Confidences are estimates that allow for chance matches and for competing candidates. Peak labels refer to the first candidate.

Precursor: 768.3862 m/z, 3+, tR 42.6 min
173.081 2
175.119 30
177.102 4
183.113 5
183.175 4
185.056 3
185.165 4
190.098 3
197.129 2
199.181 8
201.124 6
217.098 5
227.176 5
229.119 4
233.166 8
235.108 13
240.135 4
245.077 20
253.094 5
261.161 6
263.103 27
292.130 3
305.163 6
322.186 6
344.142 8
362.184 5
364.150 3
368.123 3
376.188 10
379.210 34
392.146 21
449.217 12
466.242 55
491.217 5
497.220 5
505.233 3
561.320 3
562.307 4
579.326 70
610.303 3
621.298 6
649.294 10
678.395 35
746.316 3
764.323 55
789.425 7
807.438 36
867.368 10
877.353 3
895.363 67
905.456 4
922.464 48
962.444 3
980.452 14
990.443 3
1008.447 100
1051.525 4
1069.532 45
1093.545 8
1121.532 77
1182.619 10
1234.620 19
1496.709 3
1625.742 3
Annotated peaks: y1 at 175.12 | y2 at 322.19 | y3 at 379.21 | y4 at 466.24 | y5 at 579.33 | y6 at 678.40 | y7 at 807.44 | y8 at 922.46 | y9 at 1069.53 | y10 at 1182.62 | b6 at 649.29 | b7 at 764.32 | b8 at 895.36 | b9 at 1008.45 | b10 at 1121.53 | b11 at 1234.62 | b13 at 1496.71 | b14 at 1625.74 | y2-NH3 at 305.16 | y3-NH3 at 362.18 | y4-NH3 at 449.22 | y5-H2O at 561.32 | y7-H2O at 789.43 | y9-H2O at 1051.53 | b7-H2O at 746.32 | b8-H2O at 877.35 | b9-H2O at 990.44 | a2 at 197.13 | a6 at 621.30 | a8 at 867.37 | a9 at 980.45 | int(IS-H2O) at 183.11 | int(LL-CO) at 199.18 | int(IS) at 201.12 | int(LL) at 227.18 | int(EV) at 229.12 | int(IF-CO) at 233.17 | int(FD-CO) at 235.11 | int(DE) at 245.08 | int(DH) at 253.09 | int(IF) at 261.16 | int(FD) at 263.10 | int(SGF) at 292.13 | int(DHD) at 368.12 | int(IFD) at 376.19 | int(FDE) at 392.15 | int(FDEV) at 491.22 | int(HDML) at 497.22 | int(IFDE) at 505.23
First choice: [Gln->pyro-Glu]-QLTADHDMLLIFDEVISGFR
Estimated confidence: confident, 99%
Monoisotopic mass: 2302.1304 Da
Mass error: +2.8 ppm
Explained intensity: 94%
Protein: Glutamate-1-semialdehyde 2,1-aminomutase (hemL, A0A0K2GJ57)
Protein positions: 227-246
Species: Nitrospira moscoviensis

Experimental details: The origin of the sample is Nitrospira moscoviensis. Sample conditions: strain: M-1; genome: NZ_CP011801.1; material: cells; medium: NOB mineral salts medium with nitrite; setting: membrane bioreactor, steady state; extract: membrane protein fraction (DDM solubilised). Proteins were cut into peptides with trypsin. These spectra were measured on Q Exactive.